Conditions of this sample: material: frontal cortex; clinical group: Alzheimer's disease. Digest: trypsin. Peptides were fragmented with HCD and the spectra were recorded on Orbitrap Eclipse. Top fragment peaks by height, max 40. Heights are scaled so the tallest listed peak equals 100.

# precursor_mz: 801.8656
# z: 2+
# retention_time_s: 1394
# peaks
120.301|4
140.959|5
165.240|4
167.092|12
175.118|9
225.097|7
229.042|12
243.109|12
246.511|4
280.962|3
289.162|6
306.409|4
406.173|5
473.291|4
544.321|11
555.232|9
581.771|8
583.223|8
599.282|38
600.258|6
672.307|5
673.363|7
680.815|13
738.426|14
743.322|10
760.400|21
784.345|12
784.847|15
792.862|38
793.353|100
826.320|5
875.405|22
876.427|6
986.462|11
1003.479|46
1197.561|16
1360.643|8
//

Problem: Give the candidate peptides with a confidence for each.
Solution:
- QNYH[Carbamidomethyl]QDSEAAINR, probability 90%

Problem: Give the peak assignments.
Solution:
* 175.12 = y1
* 289.16 = y2
* 544.32 = y5
* 673.36 = y6
* 760.40 = y7
* 1003.48 = y9
* 1197.56 = y10
* 599.28 = y10²⁺
* 680.82 = y11²⁺
* 243.11 = b2
* 406.17 = b3
* 600.26 = b4
* 986.46 = y9-NH3
* 672.31 = y11-NH3²⁺
* 225.10 = b2-H2O
* 583.22 = b4-NH3
* 826.32 = b6-NH3
* 792.86 = prec-H2O²⁺
* 793.35 = prec-NH3²⁺

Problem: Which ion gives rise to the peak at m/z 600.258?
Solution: Identity of m/z 600.258: b4 - the first 4 residues (QNYH), charge 1+.

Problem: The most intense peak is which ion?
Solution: The ion prec-NH3²⁺ accounts for m/z 793.353: the whole peptide after loss of ammonia.

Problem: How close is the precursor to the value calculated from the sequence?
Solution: Calculation gives m/z 801.8664, hence an error of -1.0 ppm.

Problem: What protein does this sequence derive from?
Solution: Ferritin heavy chain (FTH1, P02794), residues 11 to 23.